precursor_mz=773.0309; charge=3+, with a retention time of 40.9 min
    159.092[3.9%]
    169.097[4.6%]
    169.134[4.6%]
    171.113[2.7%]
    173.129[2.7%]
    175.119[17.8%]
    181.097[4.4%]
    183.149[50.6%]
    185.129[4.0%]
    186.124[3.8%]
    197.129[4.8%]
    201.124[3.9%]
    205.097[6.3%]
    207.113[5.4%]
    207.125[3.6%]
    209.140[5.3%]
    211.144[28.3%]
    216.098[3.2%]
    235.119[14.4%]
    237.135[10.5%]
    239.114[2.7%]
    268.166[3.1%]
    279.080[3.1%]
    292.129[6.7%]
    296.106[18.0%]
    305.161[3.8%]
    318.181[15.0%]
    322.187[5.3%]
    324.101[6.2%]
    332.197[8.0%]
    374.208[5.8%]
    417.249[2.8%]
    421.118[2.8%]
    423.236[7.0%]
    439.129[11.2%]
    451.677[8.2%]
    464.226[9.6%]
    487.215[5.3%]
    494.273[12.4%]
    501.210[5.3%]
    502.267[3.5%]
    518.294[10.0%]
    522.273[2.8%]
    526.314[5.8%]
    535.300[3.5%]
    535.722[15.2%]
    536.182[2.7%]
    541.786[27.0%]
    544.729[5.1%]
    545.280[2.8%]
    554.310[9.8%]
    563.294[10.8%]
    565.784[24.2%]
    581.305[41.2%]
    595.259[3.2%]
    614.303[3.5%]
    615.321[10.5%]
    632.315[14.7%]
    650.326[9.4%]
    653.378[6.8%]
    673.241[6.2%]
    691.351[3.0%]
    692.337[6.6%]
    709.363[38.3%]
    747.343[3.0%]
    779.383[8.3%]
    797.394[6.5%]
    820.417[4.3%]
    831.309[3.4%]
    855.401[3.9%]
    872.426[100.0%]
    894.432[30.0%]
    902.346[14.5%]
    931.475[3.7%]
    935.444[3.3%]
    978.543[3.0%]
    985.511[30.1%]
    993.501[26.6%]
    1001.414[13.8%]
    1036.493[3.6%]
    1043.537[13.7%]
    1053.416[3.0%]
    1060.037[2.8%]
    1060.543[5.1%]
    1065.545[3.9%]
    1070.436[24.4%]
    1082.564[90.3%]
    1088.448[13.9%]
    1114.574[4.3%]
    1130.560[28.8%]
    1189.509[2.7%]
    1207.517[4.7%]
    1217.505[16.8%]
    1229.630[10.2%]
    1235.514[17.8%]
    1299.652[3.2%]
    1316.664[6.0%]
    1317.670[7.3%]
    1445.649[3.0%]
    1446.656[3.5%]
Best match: C[+57.0215]YDPHTGAVSFPIYQSATFR
Match probability: 0.99
Modifications: carbamidomethylation on C1; Precursor error: +3.2 ppm; Intensity explained: 69%; Cleavages seen: 17 of 19; Protein match: Cys/Met metabolism pyridoxal-phosphate-dependent protein (Cthe_2799, A3DJ69); Taxon: Acetivibrio thermocellus; Neutral mass: 2316.071 Da; Order not fixed by the main ion series: C1-Y2, T6-G7
Identified fragments: 171.113 = internal-AV, 175.119 = y1, 183.149 = internal-PI-CO, 207.125 = internal-PH-CO, 211.144 = internal-PI, 216.098 = internal-QS, 235.119 = internal-PH, 239.114 = internal-HT, 292.129 = internal-YQ, 296.106 = a2, 305.161 = y2-NH3, 322.187 = y2, 324.101 = b2, 374.208 = internal-PIY, 421.118 = b3-H2O, 423.236 = y3, 439.129 = b3, 451.677 = b8^2+, 464.226 = internal-PHTGA, 494.273 = y4, 501.210 = b9^2+, 502.267 = internal-PIYQ, 535.722 = b10-H2O^2+, 536.182 = b4, 541.786 = y9^2+, 544.729 = b10^2+, 563.294 = y5-H2O, 581.305 = y5, 615.321 = y10^2+, 650.326 = y11-NH3^2+, 673.241 = b5, 691.351 = y6-H2O, 692.337 = y6-NH3, 709.363 = y6, 831.309 = b7, 855.401 = y7-NH3, 872.426 = y7, 902.346 = b8, 985.511 = y8, 1001.414 = b9, 1065.545 = y9-NH3, 1070.436 = b10-H2O, 1082.564 = y9, 1088.448 = b10, 1207.517 = a11, 1217.505 = b11-H2O, 1229.630 = y10, 1235.514 = b11, 1316.664 = y11, 1317.670 = y11 isotope, 1445.649 = b13, 1446.656 = b13 isotope

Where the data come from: Conditions of this sample: organism: SEM1b microbial consortium (Ruminiclostridium thermocellum, Coprothermobacter proteolyticus, Methanothermobacter thermautotrophicus and others); material: cells from culture; medium: spruce cellulose medium; time: 23 h. Proteolysis was carried out with trypsin. Precursors were fragmented using HCD; instrument: Q Exactive.